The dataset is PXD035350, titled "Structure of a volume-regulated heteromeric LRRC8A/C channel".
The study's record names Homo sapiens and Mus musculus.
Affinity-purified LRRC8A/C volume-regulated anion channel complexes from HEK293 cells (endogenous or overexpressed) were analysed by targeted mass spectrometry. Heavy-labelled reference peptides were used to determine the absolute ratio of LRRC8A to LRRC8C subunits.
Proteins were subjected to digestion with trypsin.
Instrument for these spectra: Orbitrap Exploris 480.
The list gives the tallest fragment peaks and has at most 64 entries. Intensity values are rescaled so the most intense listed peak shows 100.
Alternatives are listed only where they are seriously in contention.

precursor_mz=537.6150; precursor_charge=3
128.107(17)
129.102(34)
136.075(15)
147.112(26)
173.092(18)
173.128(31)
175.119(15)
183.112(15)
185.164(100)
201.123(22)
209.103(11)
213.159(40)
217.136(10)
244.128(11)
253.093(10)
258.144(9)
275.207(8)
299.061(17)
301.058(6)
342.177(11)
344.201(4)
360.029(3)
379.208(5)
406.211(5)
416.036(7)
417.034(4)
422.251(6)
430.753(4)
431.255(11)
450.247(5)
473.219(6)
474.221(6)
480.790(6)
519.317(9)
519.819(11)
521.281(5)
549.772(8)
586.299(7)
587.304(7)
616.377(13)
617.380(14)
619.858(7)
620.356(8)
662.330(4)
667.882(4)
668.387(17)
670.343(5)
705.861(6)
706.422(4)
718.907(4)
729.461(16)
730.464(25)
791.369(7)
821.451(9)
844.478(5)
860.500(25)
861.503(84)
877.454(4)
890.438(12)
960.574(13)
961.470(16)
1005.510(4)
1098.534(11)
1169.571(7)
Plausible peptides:
1. VTAAVAHAVEQQMQK - confident, 99%
Mods: none
Formula: C68H115N21O22S
Error: -0.9 ppm
Explained intensity: 27%
Cleavages seen: 10 of 14
Protein's organism: Homo sapiens
Residues whose order the peaks leave open: V1-T2, A4-V5, M13-Q14
Peaks accounted for:
y1-H2O	129.102
y1	147.112
a2	173.128
b2-H2O	183.112
b2	201.123
internal TAA	244.128
y2-NH3	258.144
internal AVAH	379.208
y3	406.211
y9++	549.772
y5	662.330
y12++	670.343
y13++	705.861
y6	791.369
y7	890.438
y8	961.470
y9	1098.534
y10	1169.571